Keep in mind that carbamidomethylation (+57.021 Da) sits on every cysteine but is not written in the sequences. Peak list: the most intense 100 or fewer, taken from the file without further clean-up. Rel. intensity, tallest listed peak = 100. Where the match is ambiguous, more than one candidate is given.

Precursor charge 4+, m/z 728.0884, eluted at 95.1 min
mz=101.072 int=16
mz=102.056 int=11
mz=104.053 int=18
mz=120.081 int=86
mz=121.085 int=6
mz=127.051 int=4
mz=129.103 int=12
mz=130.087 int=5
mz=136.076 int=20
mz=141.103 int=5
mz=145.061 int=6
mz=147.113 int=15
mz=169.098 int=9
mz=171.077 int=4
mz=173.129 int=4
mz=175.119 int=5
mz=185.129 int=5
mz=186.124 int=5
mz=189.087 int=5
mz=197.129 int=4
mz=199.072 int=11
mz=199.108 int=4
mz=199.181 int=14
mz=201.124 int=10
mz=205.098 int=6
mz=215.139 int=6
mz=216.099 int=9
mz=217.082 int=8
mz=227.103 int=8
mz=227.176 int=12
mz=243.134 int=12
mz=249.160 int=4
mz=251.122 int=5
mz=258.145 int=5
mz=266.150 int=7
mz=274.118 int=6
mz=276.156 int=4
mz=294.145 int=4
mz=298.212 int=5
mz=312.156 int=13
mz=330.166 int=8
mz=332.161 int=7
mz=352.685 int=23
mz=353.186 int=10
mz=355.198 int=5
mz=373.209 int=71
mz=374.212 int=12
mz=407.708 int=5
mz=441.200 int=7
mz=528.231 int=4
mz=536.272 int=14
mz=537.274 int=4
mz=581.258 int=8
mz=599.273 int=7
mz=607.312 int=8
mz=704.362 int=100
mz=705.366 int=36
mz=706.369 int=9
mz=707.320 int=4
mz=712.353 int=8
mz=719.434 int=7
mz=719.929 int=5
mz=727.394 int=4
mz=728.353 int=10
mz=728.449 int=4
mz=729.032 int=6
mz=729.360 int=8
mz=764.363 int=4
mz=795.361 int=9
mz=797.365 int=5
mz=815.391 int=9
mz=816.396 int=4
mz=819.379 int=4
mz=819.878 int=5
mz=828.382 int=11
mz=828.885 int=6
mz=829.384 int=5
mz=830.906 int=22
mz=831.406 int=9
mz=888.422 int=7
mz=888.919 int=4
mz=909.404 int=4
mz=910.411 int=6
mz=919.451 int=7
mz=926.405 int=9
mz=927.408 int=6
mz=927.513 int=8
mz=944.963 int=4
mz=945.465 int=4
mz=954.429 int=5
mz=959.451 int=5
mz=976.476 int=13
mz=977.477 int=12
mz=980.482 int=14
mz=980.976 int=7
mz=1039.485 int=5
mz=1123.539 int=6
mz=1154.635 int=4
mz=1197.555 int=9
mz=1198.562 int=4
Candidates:
1. ESLESALMGTHQELEMFGSQPAYPEK (confidence 99%)
Mods: none
Molecular formula: C126H193N31O44S2
Theoretical neutral mass: 2908.3259 Da
Precursor error: -0.5 ppm
Intensity explained: 73%
Species: Homo sapiens
Neutral mass: 2908.324 Da
Peaks accounted for:
y1	147.113
y2	276.156
y3	373.209
y4	536.272
y5	607.312
y6	704.362
y6^2+	352.685
y8	919.451
y9	976.476
y10	1123.539
b2	217.082
b3	330.166
b13^2+	707.320
b15^2+	828.382
y1-18	129.103
y1-17	130.087
y2-18	258.145
y3-18	355.198
y7-17	815.391
y7-18^2+	407.708
y9-17	959.451
b2-18	199.072
b3-18	312.156
b4-18	441.200
b5-18	528.231
b6-18	599.273
b7-18	712.353
b15-18^2+	819.379
b15-17^2+	819.878
a1	102.056
a2	189.087
internal GS-18	127.051
internal PA-28	141.103
internal GS	145.061
internal PA	169.098
internal SL-28	173.129
internal AL	185.129
internal PE-28	199.108
internal SL	201.124
internal FG	205.098
internal LE-28	215.139
internal SQ	216.099
internal PE	227.103
internal LE	243.134
internal PAY	332.161
imm Q	101.072
imm M	104.053
imm F	120.081
imm Y	136.076
imm F 13C	121.085
y6^2+ 13C	353.186
y3 13C	374.212
y4 13C	537.274
y6 13C	705.366
y6 13C2	706.369
y7-17 13C	816.396
b15^2+ 13C	828.885
b15^2+ 13C2	829.384
y9 13C	977.477

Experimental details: The biological material was derived from Homo sapiens. Sample conditions: material: bladder tissue; method: LC-MS/MS, Q Exactive HF. Enzyme used for proteolysis: trypsin. Peptides were fragmented with HCD.